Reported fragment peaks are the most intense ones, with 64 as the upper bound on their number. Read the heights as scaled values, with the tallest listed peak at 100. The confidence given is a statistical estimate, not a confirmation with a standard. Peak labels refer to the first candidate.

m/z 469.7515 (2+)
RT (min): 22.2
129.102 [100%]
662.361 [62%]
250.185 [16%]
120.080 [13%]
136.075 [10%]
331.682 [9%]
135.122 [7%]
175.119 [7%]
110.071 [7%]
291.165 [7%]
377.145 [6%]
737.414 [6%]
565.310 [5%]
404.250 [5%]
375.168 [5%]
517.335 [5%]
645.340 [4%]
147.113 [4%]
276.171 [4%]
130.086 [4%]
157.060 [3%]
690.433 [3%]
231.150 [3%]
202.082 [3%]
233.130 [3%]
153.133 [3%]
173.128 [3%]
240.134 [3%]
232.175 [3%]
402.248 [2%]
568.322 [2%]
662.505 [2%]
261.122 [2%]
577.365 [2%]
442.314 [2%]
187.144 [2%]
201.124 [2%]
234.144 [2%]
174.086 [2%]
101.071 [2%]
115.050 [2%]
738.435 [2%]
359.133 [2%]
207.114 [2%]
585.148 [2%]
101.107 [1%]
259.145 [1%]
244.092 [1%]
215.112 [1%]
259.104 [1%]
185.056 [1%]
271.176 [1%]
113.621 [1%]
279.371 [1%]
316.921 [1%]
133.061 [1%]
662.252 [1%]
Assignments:
- y1-H2O, 129.10
- Imm-Y, 136.08
- y3, 291.17
- y7, 737.41
- y4, 404.25
- y5, 517.34
- y1, 147.11
- y1-NH3, 130.09
- b2, 202.08
- y2, 234.14
- a2, 174.09
- Imm-K, 101.11
- b3, 259.10
- b2-NH3, 185.06
Top hit: SNGYLIGSK [highly likely]
Formula: C41H67N11O14
Theoretical neutral mass: 937.4869 Da
Mass error: +1.7 ppm
Intensity explained: 42%
Stretches of unproven order: S1-N2

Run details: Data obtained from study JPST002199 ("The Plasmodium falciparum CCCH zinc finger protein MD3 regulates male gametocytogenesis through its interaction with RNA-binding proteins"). BioID proximity labelling in gametocytes, streptavidin enrichment of biotinylated proteins, then LC-MS/MS proteomics. The sample: organism: Plasmodium falciparum. The protein sample was treated with trypsin for digestion. These are HCD spectra.